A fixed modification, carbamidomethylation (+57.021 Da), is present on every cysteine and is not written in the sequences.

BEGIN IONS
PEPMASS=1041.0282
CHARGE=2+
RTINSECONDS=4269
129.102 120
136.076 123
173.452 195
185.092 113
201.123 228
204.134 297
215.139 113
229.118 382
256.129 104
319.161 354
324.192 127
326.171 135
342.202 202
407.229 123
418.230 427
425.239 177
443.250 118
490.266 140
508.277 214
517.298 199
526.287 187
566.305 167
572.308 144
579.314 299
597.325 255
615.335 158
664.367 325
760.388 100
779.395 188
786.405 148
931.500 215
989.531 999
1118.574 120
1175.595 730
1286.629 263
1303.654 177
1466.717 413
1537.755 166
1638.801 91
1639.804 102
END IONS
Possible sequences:
- EVLTTAYQGEPLDFVVDGK (almost certain)
Calculated mass: 2080.0365 Da
Matched intensity: 81%
Backbone bonds with an ion: 15 of 18
Protein: Sulfate adenylyltransferase (SMUL_2405, A0AA86AN11)
Residues: 70-88
Taxon: Sulfurospirillum multivorans
Neutral mass: 2080.042 Da
Order not shown by the fragments: E1-V2, P11-L12, G18-K19
Assigned peaks: y1-H2O 129.102, imm. Y 136.076, a2 201.123, y2 204.134, LT internal 215.139, b2 229.118, y3 319.161, b3-H2O 324.192, PLD internal 326.171, b3 342.202, y4 418.230, b4-H2O 425.239, b4 443.250, y5 517.298, b5-H2O 526.287, PLDFV internal 572.308, b6-H2O 597.325, b6 615.335, y6 664.367, b7-H2O 760.388, y7 779.395, y9 989.531, y10 1118.574, y11 1175.595, y12-NH3 1286.629, y12 1303.654, y13 1466.717, y14 1537.755, y15 1638.801, y15 13C 1639.804

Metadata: The study's record names Sulfurospirillum multivorans and Sulfurospirillum cavolei NBRC 109482. Proteomics of Sulfurospirillum multivorans and Sulfurospirillum cavolei to study fermentative hydrogen production. Cells were grown on pyruvate alone (fermentation) or pyruvate with fumarate as electron acceptor (respiration), and their proteomes were compared to identify the hydrogenase and enzymes involved in fermentation. Proteins were cut into peptides with trypsin. The fragmentation method was HCD, and the measurements were made on Orbitrap Fusion.